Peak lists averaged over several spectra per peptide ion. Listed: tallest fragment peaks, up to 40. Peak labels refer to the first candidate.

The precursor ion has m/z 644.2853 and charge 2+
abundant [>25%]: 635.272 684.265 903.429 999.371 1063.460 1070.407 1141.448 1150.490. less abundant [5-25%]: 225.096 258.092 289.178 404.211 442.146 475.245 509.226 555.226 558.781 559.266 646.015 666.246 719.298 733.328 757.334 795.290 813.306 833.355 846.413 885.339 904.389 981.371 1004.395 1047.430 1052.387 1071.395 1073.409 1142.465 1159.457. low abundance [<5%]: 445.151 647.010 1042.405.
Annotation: 225.096 = b2; 404.211 = y4; 442.146 = b4; 445.151 = internal EEAD; 475.245 = y5; 555.226 = b5; 635.272 = prec-H2O++; 684.265 = b6; 733.328 = y7; 795.290 = b7-H2O; 813.306 = b7; 846.413 = y8; 903.429 = y9; 981.371 = b9-H2O; 999.371 = b9; 1042.405 = a10; 1052.387 = b10-H2O; 1063.460 = y10; 1070.407 = b10; 1071.395 = b10 isotope; 1141.448 = b11; 1142.465 = b11 isotope; 1150.490 = y11
Candidate sequences:
#1 HSC[Carbamidomethyl]GLEEADAAK	0.99
Modified residues: carbamidomethylation on C3; Molecular formula: C51H82N16O21S; Share of listed intensity explained: 78%; Bond coverage: 11 of 11; Order not fixed by the main ion series: none

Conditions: The sample was taken from Zea mays. The experiment used CID for fragmentation.